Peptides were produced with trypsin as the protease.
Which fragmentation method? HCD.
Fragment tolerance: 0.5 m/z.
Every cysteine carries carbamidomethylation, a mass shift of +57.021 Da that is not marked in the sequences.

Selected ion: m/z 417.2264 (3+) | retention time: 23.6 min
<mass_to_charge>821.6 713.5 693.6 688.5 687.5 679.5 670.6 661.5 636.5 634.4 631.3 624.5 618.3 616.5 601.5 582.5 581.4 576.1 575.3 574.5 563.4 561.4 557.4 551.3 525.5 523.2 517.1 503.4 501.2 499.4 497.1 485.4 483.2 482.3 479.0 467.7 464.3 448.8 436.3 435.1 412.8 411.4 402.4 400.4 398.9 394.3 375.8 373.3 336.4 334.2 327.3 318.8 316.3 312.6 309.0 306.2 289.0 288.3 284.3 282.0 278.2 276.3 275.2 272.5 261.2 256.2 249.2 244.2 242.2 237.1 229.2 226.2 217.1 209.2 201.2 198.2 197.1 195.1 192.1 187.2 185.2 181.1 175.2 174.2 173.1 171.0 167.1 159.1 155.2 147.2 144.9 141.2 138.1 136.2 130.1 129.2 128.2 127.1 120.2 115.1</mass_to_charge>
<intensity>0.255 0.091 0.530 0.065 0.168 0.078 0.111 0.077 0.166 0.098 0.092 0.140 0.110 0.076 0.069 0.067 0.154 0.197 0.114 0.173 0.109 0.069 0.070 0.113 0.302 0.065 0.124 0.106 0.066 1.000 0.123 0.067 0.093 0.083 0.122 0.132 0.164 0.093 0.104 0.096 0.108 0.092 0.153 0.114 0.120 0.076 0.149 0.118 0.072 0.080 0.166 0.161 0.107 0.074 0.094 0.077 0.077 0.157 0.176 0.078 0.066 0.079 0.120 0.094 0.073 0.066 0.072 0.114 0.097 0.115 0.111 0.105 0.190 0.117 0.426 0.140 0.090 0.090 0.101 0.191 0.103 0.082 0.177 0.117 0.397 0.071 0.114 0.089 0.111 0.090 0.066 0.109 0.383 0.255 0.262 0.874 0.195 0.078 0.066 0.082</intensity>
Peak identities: 175.2: y1, 402.4: y3, 499.4: y4, 636.5: y5, 318.8: y5^2, 693.6: y6, 821.6: y7, 525.5: y9^2, 576.1: y10^2, 201.2: b2, 316.3: b3, 557.4: b5, 482.3: y4-NH3, 173.1: a2
Rank 1: VTDLQGHPVQR
Probability: 99%
Modifications: none
Formula: C53H88N18O17
Calculated monoisotopic mass: 1248.6575 Da
Intensity explained: 28%
Bond coverage: 9 of 10
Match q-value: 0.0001
Taxon: Deinococcus radiodurans